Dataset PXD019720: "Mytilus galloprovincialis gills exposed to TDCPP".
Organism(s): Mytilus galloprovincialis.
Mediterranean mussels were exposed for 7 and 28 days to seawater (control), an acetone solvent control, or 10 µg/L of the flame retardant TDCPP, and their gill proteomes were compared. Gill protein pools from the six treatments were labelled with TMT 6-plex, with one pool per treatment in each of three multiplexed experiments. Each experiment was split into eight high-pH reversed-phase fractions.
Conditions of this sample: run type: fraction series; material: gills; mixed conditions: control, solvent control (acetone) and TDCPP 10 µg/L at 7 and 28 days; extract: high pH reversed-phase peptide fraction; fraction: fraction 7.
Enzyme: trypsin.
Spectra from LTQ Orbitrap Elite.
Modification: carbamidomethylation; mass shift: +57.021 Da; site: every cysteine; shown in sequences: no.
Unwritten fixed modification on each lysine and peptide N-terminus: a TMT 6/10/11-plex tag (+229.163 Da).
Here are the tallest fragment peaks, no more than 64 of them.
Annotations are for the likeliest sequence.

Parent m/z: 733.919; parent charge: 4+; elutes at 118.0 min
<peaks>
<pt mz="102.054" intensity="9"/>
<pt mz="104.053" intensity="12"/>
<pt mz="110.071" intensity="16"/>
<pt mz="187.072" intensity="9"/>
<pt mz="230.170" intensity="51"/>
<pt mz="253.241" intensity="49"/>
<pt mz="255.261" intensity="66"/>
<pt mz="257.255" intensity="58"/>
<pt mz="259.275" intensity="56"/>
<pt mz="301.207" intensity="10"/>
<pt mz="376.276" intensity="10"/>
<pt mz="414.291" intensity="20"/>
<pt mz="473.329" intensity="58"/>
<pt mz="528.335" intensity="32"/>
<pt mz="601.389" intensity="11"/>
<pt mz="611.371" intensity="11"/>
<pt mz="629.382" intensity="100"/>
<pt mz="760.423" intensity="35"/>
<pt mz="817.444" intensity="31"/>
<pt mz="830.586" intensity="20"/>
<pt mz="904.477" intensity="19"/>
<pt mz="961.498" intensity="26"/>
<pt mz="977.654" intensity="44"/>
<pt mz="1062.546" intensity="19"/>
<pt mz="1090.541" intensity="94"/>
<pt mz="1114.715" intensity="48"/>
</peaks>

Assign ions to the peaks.
376.276,y1
473.329,y2
830.586,y3
977.654,y4
1114.715,y5
301.207,b1
414.291,b2
528.335,b3
629.382,b4
760.423,b5
817.444,b6
904.477,b7
961.498,b8
1090.541,b9
611.371,b4-H2O
601.389,a4
1062.546,a9
187.072,int(GE)
102.054,E immonium
104.053,M immonium
110.071,H immonium
230.170,tag ion

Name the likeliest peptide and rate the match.
AINTMGSGEVQTTVTVHFKPK
ID confidence: confident

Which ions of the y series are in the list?
y1, y2, y3, y4 and y5.

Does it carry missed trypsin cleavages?
Zero missed sites.